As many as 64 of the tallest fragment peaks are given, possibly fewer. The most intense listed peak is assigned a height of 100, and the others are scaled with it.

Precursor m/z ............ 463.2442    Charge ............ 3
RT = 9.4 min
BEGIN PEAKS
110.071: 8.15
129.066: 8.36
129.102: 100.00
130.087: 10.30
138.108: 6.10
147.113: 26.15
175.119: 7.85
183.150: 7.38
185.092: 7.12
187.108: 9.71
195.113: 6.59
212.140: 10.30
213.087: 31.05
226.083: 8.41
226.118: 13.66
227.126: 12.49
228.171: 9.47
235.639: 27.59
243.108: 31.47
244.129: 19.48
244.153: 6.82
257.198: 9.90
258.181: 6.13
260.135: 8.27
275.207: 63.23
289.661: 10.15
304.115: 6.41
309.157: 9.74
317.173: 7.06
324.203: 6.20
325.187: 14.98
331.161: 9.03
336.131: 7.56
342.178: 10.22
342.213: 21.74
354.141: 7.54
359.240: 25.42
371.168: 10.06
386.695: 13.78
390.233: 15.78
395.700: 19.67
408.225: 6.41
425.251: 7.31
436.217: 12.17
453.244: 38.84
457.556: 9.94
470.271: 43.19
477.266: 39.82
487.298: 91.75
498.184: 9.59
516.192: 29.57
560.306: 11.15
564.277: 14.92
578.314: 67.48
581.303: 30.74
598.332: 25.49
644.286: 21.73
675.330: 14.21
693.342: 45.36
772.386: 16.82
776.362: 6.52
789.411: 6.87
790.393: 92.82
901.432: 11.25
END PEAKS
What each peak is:
129.102	y(1)-18
130.087	y(1)-17
138.108	y(2)^2
147.113	y(1)
185.092	int PN(deam)-28
187.108	y(3)-17^2
213.087	int PN(deam)
226.118	int QP
227.126	b(4)-17^2
228.171	b(2)
235.639	b(4)^2
243.108	int NQ
244.129	int DK
257.198	y(2)-18
258.181	y(2)-17
275.207	y(2)
289.661	y(5)^2
304.115	int N(deam)TS
324.203	b(3)-18
325.187	b(3)-17
331.161	int SDK
342.178	int VNQ
342.213	b(3)
371.168	int NQQ
386.695	y(7)-18^2
390.233	y(3)
395.700	y(7)^2
453.244	b(4)-17
470.271	b(4)
477.266	y(4)
516.192	int PN(deam)TSD
560.306	y(5)-18
578.314	y(5)
581.303	b(5)-17
598.332	b(5)
644.286	int PN(deam)TSDK
675.330	y(6)-18
693.342	y(6)
772.386	y(7)-18
790.393	y(7)
901.432	y(8)-17
Best hit: KVNQQPN(deam)TSDKK
Confidence: 99%
Monoisotopic mass: 1386.7103 Da
Source protein: Ubiquitin carboxyl-terminal hydrolase 14 (USP14, P54578)
Location: 381-392
Precursor neutral mass: 1386.711 Da
Residues whose order the peaks leave open: K1-V2

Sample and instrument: The analysed material came from Homo sapiens. The sample: clinical group: histologically normal; time: adult; material: testis; extract: SDS-PAGE gel protein fractionation; method: gel fractionation, LTQ Orbitrap Elite; fraction: 12. Digested with trypsin. Dissociation method: HCD.